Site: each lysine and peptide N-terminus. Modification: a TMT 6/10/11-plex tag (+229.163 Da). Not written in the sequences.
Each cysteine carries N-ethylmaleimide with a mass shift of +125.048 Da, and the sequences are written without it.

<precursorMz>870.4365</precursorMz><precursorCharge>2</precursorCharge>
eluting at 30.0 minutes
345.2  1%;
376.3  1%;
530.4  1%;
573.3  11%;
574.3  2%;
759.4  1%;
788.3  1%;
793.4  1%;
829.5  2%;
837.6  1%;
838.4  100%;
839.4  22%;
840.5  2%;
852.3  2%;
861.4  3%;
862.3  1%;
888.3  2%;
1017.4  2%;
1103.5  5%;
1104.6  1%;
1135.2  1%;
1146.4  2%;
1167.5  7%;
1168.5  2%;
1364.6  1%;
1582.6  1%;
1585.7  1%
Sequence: DLDWEEEM[+15.9949]AK, probability 0.90
Mods: oxidation on M8; Formula: C70[13C]8H120N14[15N]2O26S; Bond coverage: 7 of 9; Protein match: Acyl-CoA synthetase short-chain family member 3, mitochondrial (Acss3, Q14DH7); Protein's organism: Mus musculus; Neutral mass: 1738.858 Da; Order not fixed by the main ion series: L2-D3, M8-A9
Ion assignments:
345.2  1% b1;
376.3  1% y1;
530.4  1% n/a;
573.3  11% b3;
574.3  2% b3 13C;
759.4  1% b4;
788.3  1% n/a;
793.4  1% n/a;
829.5  2% n/a;
837.6  1% n/a;
838.4  100% n/a;
839.4  22% n/a;
840.5  2% n/a;
852.3  2% n/a;
861.4  3% parent-H2O++;
862.3  1% n/a;
888.3  2% b5;
1017.4  2% b6;
1103.5  5% n/a;
1104.6  1% n/a;
1135.2  1% n/a;
1146.4  2% b7;
1167.5  7% y7;
1168.5  2% y7 13C;
1364.6  1% b9;
1582.6  1% n/a;
1585.7  1% n/a

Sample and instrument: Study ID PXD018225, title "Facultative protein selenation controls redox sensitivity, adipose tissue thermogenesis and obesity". Organism of origin: Mus musculus. Enzyme used for proteolysis: trypsin. Spectra were recorded on LTQ Orbitrap Velos using CID fragmentation. Fragment m/z values are accurate only to about 0.5.